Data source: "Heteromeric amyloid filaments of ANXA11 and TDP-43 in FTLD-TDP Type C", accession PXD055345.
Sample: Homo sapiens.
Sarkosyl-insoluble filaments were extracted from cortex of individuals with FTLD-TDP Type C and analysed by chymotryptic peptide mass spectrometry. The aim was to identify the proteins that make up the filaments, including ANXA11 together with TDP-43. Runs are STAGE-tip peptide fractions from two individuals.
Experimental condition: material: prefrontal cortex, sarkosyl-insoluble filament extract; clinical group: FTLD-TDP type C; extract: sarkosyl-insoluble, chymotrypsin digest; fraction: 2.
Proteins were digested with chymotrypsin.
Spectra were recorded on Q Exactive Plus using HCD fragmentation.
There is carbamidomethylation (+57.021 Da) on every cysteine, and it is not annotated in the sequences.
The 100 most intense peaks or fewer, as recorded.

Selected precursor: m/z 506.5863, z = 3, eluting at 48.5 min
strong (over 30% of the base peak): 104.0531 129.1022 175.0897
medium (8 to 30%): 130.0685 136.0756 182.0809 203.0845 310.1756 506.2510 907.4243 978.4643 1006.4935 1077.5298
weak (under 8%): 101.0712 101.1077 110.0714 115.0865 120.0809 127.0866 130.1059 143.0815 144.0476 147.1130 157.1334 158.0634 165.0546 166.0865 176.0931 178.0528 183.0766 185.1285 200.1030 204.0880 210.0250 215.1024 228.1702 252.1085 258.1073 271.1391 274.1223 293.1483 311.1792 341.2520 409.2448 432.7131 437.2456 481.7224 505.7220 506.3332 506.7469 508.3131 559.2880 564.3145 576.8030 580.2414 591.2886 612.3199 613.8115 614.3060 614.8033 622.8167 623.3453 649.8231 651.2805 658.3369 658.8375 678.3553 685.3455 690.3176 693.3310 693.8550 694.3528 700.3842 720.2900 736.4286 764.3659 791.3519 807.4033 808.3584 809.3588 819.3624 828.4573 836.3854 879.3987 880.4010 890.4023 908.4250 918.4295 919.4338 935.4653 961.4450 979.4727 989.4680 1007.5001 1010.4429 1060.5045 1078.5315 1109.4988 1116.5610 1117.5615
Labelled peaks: 101.0712 -> imm(Q); 101.1077 -> imm(K); 104.0531 -> imm(M); 110.0714 -> imm(H); 136.0756 -> imm(Y); 175.0897 -> a2; 176.0931 -> a2 isotope; 182.0809 -> y1; 203.0845 -> b2; 204.0880 -> b2 isotope; 271.1391 -> int AAQ; 274.1223 -> b3; 293.1483 -> y2-NH3; 310.1756 -> y2; 311.1792 -> y2 isotope; 409.2448 -> y3; 437.2456 -> y7++; 508.3131 -> y4; 613.8115 -> y10-H2O++; 614.3060 -> y10-NH3++; 614.8033 -> y10-NH3++ isotope; 622.8167 -> y10++; 623.3453 -> y5; 649.8231 -> y11-NH3++; 658.3369 -> y11++; 658.8375 -> y11++ isotope; 685.3455 -> y12-NH3++; 693.8550 -> y12++; 694.3528 -> y12++ isotope; 736.4286 -> y6; 1010.4429 -> b9; 1109.4988 -> b10; 1116.5610 -> y9; 1117.5615 -> y9 isotope
Best candidate: MAAQENHIDVVKY
Confidence: 0.99
Also possible: nothing close
PTMs: none
Precursor error: +1.7 ppm
Intensity explained: 41%
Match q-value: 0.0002
Residues the ladder does not order: E5-N6